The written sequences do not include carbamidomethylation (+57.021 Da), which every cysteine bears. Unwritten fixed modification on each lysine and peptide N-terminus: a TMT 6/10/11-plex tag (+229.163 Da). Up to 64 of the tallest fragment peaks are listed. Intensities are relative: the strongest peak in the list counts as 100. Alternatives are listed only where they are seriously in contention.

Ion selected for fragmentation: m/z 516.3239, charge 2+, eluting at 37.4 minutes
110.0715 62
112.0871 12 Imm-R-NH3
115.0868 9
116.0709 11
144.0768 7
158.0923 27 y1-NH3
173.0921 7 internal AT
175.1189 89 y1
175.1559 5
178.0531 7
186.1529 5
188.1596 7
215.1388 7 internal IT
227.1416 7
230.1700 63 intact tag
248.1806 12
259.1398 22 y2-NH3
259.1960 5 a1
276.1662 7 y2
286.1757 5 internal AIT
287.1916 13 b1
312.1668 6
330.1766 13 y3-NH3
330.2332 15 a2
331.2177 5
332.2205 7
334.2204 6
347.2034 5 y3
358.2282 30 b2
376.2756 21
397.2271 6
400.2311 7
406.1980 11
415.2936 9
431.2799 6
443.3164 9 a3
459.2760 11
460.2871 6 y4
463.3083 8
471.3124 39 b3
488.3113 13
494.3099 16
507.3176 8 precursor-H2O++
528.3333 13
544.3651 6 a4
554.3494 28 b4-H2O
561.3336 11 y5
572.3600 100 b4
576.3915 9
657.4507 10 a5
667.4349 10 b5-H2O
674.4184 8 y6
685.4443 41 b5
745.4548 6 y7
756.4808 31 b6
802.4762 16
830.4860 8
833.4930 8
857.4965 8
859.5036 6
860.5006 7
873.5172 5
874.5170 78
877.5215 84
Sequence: GAITIATR
Probability: 0.99
Runners-up: n/a
Mods: only the fixed ones
Mass error: -0.5 ppm
Bonds covered: 7 of 7
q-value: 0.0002
Observed mass: 1030.633 Da
Order not shown by the fragments: none

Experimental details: The peptides result from digestion with trypsin.